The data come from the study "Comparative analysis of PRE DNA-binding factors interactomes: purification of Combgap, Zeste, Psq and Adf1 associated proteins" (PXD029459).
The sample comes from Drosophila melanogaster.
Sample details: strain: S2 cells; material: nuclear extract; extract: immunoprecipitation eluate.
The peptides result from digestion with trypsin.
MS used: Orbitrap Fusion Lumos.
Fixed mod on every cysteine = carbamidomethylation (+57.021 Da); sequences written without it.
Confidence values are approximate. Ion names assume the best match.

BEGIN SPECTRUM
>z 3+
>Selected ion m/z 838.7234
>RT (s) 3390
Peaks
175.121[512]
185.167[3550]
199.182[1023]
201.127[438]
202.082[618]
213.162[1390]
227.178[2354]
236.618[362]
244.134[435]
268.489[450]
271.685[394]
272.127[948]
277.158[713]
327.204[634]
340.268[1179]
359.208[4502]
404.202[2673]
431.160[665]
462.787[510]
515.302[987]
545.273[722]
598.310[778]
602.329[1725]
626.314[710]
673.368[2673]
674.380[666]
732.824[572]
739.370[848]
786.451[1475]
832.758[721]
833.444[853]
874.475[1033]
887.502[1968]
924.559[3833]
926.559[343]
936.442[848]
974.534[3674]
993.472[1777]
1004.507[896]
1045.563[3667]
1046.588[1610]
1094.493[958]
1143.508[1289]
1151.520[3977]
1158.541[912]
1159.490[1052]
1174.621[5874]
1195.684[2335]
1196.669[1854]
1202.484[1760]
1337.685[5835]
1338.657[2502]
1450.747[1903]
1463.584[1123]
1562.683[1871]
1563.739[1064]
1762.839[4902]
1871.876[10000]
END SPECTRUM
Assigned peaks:
185.167: a2
213.162: b2
327.204: b3
404.202: y3
936.442: y15(2+)
993.472: y16(2+)
1094.493: y18(2+)
1151.520: y19(2+)
1202.484: y9
1463.584: y11
1562.683: y12
1871.876: y15
Plausible peptides:
  VINSDNPVIVNFHAEWCDPCK, fairly confident, 90%
PTMs: only the fixed ones
Elemental formula: C110H164N30O34S2
Calculated monoisotopic mass: 2513.1468 Da
Explained intensity: 29%
Cleavages seen: 8 of 20
From protein: EG:132E8.3 protein (Dmel\CG3719, O76877)
Protein's organism: Drosophila melanogaster
Order not fixed by the main ion series: V1-I2, S4-D5, P7-I9, N11-F12, H13-D18, P19-K21